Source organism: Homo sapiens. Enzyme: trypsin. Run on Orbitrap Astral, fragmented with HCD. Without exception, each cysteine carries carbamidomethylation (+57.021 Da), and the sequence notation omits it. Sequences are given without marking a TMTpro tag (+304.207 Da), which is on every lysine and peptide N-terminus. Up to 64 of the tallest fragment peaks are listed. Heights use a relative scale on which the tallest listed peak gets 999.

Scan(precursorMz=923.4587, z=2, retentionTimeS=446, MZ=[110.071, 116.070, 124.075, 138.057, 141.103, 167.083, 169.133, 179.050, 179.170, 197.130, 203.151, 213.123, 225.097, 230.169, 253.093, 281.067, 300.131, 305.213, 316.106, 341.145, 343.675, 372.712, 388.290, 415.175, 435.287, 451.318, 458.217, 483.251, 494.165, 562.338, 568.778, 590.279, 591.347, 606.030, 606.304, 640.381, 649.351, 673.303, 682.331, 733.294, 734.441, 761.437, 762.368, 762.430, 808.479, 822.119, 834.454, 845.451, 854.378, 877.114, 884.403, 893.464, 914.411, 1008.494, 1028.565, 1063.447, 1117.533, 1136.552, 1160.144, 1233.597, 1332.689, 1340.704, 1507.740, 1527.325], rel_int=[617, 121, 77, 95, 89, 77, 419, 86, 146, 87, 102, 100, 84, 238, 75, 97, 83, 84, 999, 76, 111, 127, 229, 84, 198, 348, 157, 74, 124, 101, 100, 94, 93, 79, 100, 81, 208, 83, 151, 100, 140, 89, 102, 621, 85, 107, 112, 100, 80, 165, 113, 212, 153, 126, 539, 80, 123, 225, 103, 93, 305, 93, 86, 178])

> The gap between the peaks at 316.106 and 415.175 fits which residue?
With a residue mass of 99.068, valine (V) matches the gap of 99.069.

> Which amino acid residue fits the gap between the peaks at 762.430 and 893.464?
The spacing of 131.034 matches methionine (M), whose residue mass is 131.040.

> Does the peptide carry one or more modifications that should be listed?
No, none to report.

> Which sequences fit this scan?
QESIMDAGPVVVHC - confident, 99%

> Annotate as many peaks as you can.
110.071: immonium H | 179.050: y1 | 305.213: whole tag | 316.106: y2 | 341.145: DAGP internal | 415.175: y3 | 590.279: y11-18^2+ | 649.351: b3 | 762.430: b4 | 834.454: b13^2+ | 893.464: b5 | 1008.494: b6 | 1136.552: b8 | 1233.597: b9 | 1332.689: b10

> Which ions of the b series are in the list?
b3, b4, b5, b6, b8, b9, b10 and b13.